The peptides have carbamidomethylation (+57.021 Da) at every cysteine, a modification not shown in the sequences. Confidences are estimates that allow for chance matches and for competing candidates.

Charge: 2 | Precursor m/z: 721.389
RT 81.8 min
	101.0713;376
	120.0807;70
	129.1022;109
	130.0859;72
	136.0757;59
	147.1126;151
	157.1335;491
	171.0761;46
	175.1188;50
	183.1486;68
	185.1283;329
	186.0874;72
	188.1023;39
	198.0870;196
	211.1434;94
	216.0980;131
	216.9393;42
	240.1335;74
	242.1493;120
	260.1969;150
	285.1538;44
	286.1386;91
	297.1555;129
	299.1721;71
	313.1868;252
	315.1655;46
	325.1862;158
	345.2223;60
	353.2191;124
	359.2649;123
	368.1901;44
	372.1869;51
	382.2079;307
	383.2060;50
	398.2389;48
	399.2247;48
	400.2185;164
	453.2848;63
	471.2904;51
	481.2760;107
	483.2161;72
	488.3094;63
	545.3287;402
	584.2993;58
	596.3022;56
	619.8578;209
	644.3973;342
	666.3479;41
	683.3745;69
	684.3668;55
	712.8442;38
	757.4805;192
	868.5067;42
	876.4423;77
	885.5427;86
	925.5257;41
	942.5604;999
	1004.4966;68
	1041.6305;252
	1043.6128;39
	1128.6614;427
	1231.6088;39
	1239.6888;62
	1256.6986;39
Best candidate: [+26.0157]-IANLQTDLSDGLR
Match probability: 30%
Other possibilities: none close
Peak annotations: Q immonium at 101.0713; y1 at 175.1188; a2 at 183.1486; b2 at 211.1434; b3 at 325.1862; y3 at 345.2223; y8 at 876.4423; y9 at 1004.4966; y11 at 1231.6088

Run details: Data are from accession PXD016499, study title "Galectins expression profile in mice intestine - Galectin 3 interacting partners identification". The sample was sourced from Mus musculus. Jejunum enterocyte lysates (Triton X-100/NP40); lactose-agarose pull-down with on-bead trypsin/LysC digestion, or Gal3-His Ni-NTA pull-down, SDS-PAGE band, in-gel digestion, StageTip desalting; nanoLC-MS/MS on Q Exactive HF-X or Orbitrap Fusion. Conditions of this sample: strain: C57BL/6; material: jejunum enterocytes. Proteolytic enzyme: trypsin. The technique used to fragment the peptides was HCD.